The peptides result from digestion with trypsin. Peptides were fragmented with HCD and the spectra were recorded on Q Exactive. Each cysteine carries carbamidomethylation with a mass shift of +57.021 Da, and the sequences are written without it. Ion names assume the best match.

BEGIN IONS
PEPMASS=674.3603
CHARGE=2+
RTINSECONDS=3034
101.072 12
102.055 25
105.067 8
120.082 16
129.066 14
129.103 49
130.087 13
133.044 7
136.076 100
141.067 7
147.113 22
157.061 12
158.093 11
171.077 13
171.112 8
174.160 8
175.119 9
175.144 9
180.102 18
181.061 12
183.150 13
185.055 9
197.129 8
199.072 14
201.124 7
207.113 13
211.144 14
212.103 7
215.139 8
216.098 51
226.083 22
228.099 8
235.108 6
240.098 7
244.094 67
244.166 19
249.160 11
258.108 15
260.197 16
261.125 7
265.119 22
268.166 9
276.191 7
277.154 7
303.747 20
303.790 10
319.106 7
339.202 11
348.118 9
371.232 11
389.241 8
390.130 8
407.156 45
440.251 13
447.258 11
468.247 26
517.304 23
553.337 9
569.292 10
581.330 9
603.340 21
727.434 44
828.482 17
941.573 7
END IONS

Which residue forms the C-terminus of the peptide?
Lysine, i.e. K.

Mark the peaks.
y1 +K at 147.113; y2 +L at 260.197; y3 +E at 389.241; y5 +GA at 517.304; y7 +PL at 727.434; y8 +T at 828.482; y9 +I at 941.573; b2 +NE at 244.094; b3 +Y at 407.156; y1-H2O at 129.103; y1-NH3 at 130.087; y3-H2O at 371.232; b2-H2O at 226.083; b3-NH3 at 390.130; a2 at 216.098; internal-GA-CO at 101.072; internal-GA at 129.066; internal-LG at 171.112; internal-PL-CO at 183.150; internal-IT-H2O at 197.129; internal-PL at 211.144; internal-IT at 215.139; internal-GAE-H2O at 240.098; internal-YI-CO at 249.160; internal-GAE at 258.108; internal-PLG at 268.166; internal-YI at 277.154; internal-PLGA at 339.202; internal-PLGAE at 468.247; internal-PLGAEL at 581.330; imm E at 102.055; imm Y at 136.076

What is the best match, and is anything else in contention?
1. NEYITPLGAELK [99%]